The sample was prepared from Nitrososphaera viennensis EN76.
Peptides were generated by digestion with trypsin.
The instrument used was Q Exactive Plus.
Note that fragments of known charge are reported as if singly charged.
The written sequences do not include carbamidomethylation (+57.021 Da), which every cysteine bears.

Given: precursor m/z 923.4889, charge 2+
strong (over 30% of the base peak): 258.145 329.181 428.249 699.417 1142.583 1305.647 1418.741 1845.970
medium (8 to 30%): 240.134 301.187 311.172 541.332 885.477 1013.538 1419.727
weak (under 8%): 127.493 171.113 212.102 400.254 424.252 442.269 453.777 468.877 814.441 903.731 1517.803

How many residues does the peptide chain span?
17 residues long.

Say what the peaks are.
171.11: b2
240.13: b3-H2O
258.15: b3
301.19: a4
311.17: b4-H2O
329.18: b4
400.25: a5
428.25: b5
541.33: b6
699.42: y6
814.44: y7
885.48: y8
1013.54: y9
1142.58: y10
1305.65: y11
1418.74: y12
1517.80: y13
1845.97: parent

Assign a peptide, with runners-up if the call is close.
VASAVLYEQADGRPLEK
Probability correct: 99%
Other possibilities: none found

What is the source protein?
Putative thymidylate synthase ThyX (thyX, A0A060HC10), residues 338 to 354.